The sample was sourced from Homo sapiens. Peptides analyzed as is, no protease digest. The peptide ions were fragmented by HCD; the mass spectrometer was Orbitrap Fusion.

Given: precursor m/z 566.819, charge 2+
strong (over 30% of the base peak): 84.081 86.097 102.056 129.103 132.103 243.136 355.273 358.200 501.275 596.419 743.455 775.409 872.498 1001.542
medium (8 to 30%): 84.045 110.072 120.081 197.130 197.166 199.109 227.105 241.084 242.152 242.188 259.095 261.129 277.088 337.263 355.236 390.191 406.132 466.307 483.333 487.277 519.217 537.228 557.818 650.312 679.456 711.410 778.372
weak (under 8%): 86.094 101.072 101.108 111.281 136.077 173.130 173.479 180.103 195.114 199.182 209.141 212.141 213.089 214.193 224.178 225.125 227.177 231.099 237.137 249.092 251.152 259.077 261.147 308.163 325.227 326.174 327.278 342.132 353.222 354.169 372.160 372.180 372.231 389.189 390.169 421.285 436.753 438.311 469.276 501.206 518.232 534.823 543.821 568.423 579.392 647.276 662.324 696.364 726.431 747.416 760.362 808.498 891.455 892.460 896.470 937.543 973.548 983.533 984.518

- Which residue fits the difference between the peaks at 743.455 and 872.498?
  Spacing 129.043 -> glutamate (E), residue mass 129.043.

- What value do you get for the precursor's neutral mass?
  In daltons, 1131.623, from (m/z − 1.00728) × 2.

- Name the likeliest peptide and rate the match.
  KLIQLM[Oxidation]EEI
Estimated probability: 99%
Next best: none close

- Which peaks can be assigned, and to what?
  84.045,immonium E-H2O
84.081,immonium K-NH3
86.097,immonium L/I
101.072,immonium Q
101.108,a1
102.056,immonium E
132.103,y1
199.182,int LI-CO
214.193,a2
224.178,b2-H2O
227.177,int LI
231.099,int EE-CO
241.084,int EE-H2O
242.152,int IQ
242.188,b2
243.136,y2-H2O
249.092,int M[Oxidation]E-CO
259.077,int M[Oxidation]E-H2O
259.095,int EE
261.129,int LM[Oxidation]
261.147,y2
277.088,int M[Oxidation]E
327.278,a3
337.263,b3-H2O
355.236,int LIQ
355.273,b3
372.180,y3-H2O
372.231,b6++
389.189,int QLM[Oxidation]
390.191,y3
406.132,int M[Oxidation]EE
436.753,b7++
466.307,b4-NH3
483.333,b4
501.275,b8++
518.232,int QLM[Oxidation]E
519.217,y4-H2O
534.823,parent-CH4SO++
537.228,y4
557.818,parent-H2O++
568.423,a5
579.392,b5-NH3
596.419,b5
650.312,y5
679.456,b6-CH4SO
726.431,b6-NH3
743.455,b6
760.362,y6-H2O
778.372,y6
808.498,b7-CH4SO
872.498,b7
891.455,y7
892.460,y7 13C
937.543,b8-CH4SO
973.548,a8
983.533,b8-H2O
984.518,b8-NH3
1001.542,b8

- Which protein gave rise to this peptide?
  Probable ATP-dependent RNA helicase DDX17 (DDX17, Q92841), residues 405 to 413.